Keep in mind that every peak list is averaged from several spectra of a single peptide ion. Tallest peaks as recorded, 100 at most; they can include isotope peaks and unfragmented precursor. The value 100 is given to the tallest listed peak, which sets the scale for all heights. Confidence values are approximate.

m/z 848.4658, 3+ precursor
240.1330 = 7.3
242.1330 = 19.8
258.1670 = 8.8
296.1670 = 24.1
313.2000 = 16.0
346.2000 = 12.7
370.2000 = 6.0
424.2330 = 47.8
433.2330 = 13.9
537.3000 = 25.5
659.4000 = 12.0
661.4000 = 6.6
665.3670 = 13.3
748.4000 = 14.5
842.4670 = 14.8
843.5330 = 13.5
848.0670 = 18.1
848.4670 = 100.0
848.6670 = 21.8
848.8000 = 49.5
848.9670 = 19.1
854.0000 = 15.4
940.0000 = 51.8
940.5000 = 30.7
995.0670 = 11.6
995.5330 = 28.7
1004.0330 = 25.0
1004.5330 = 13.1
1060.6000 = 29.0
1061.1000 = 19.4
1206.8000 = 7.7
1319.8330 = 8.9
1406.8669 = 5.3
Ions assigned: [(346.2000, "y3 +AQK"), (433.2330, "y4 +S"), (659.4000, "y6 +LL"), (843.5330, "y8 +AL"), (1206.8000, "y11 +HLL"), (1319.8330, "y12 +L"), (1406.8669, "y13 +S"), (854.0000, "y16^2 +DAN"), (940.0000, "y18^2 +GD"), (1004.0330, "y19^2 +Q"), (1060.6000, "y20^2 +L"), (296.1670, "b3 +Q(-17.03)AL"), (424.2330, "b4 +Q"), (537.3000, "b5 +L"), (665.3670, "b6 +Q"), (995.0670, "y19-H2O^2"), (995.5330, "y19-NH3^2"), (842.4670, "p-H2O^3"), (848.4670, "p^3"), (848.8000, "p^3 M+1"), (940.5000, "y18^2 M+1"), (1004.5330, "y19^2 M+1"), (1061.1000, "y20^2 M+1")]
Best hit: Q(-17.03)ALQLQGDDANSLHLLALLLSAQK (confident, 99%)
Calculated mass: 2542.3755 Da; Share of listed intensity explained: 81%; Residues whose order the peaks leave open: Q1-L3, G7-D8, D9-N11, H14-L16, A17-L18, A22-K24

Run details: The sample analysed here came from Rattus norvegicus. How were the ions fragmented? By CID.